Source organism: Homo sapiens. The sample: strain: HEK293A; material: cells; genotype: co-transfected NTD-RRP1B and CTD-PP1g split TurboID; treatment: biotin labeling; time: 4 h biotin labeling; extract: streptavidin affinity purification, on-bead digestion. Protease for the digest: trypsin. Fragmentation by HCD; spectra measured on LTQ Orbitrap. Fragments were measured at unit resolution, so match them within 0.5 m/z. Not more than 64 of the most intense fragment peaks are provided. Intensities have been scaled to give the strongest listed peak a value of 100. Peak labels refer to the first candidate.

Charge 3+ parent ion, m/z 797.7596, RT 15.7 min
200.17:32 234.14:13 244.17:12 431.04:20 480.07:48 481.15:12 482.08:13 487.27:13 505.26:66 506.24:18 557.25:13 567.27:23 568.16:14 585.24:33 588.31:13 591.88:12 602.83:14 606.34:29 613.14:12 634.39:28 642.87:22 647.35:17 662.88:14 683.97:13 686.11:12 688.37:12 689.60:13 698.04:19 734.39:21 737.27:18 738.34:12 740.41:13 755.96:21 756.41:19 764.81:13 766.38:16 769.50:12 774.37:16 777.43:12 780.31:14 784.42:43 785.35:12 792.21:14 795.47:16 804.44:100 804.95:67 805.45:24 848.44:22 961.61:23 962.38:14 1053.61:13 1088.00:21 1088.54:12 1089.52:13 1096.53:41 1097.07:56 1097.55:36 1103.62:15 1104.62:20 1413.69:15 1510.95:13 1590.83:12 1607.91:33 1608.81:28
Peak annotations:
m/z 234.14: y2
m/z 505.26: y5
m/z 606.34: y6
m/z 734.39: y7
m/z 848.44: y8
m/z 961.61: y9
m/z 1089.52: y10
m/z 1510.95: y15
m/z 755.96: y15++
m/z 1607.91: y16
m/z 804.44: y16++
m/z 1097.07: y22++
m/z 774.37: y23+++
m/z 200.17: b2
m/z 647.35: b7
m/z 784.42: b8
m/z 567.27: b12++
m/z 487.27: y5-H2O
m/z 588.31: y6-H2O
m/z 1590.83: y16-NH3
m/z 795.47: y16-H2O++
m/z 766.38: b8-H2O
m/z 642.87: b14-H2O++
m/z 1413.69: y14 or b15-NH3
m/z 506.24: y5 isotope
m/z 785.35: b8 isotope
m/z 1608.81: y16 isotope
Match: AKSSTATHPPGPAVQLNKTPSSSK - high
PTMs: none
Precursor error: +0.7 ppm
Bond coverage: 13 of 23
Taxon: Homo sapiens
Precursor neutral mass: 2390.257 Da